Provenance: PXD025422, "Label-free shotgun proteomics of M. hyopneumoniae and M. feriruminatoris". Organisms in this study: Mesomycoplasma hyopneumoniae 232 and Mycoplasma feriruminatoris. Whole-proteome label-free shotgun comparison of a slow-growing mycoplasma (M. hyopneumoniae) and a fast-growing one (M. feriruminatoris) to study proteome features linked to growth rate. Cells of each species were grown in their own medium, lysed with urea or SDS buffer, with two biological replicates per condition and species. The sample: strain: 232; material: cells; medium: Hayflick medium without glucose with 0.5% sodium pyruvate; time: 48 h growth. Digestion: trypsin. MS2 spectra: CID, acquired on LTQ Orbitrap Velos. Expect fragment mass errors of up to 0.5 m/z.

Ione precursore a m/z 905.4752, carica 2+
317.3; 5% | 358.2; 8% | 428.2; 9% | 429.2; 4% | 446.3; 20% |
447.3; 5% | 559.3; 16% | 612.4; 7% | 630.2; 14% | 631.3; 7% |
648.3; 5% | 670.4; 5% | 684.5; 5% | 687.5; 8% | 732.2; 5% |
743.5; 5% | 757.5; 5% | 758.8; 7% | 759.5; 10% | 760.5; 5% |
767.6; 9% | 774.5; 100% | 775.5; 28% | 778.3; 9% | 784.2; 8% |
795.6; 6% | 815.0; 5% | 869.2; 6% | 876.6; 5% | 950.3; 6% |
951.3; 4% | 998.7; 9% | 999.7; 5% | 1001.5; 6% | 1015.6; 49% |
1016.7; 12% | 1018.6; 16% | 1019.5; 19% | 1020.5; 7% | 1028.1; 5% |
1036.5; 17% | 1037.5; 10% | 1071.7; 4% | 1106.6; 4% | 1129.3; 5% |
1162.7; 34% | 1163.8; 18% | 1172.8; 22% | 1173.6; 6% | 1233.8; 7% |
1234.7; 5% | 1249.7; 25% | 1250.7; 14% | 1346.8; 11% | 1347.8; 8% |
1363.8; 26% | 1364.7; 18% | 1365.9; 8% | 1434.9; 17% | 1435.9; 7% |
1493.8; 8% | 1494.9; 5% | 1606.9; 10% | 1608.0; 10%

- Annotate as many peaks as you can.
  y7 (774.5) | y9 (1015.6) | y10 (1162.7) | y7 isotope (775.5) | y12 (1363.8) | y11 (1249.7) | y4 (446.3) | b9-NH3 (1019.5) | y10 isotope (1163.8) | b12 (1364.7) | y13 (1434.9) | b9 (1036.5) | y5 (559.3) | b9-H2O (1018.6) | b6-H2O (630.2) | y11 isotope (1250.7) | y9 isotope (1016.7) | b12-H2O or y12-NH3 (1346.8) | b9 isotope (1037.5) | b14 isotope (1608.0) | b14 (1606.9) | y9-NH3 (998.7) | y14 2+ (767.6) | y4-H2O (428.2) | b7-NH3 (778.3) | b12 isotope (1365.9) | b3-H2O (358.2) | y6 (687.5) | b13 (1493.8) | y13 isotope (1435.9) | b9-NH3 isotope (1020.5) | y9-NH3 isotope (999.7) | y3 (317.3) | y6-NH3 (670.4) | b6 (648.3) | b4 (447.3) | b13 isotope (1494.9) | y7-NH3 (757.5) | b10-NH3 (1106.6)

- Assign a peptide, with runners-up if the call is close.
  1) EFVANSFQISQIELGK 99%

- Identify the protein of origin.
  tRNA modification GTPase MnmE (mnmE, Q601N0, Mesomycoplasma hyopneumoniae), residues 373 to 388.

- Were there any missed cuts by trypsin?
  None were missed.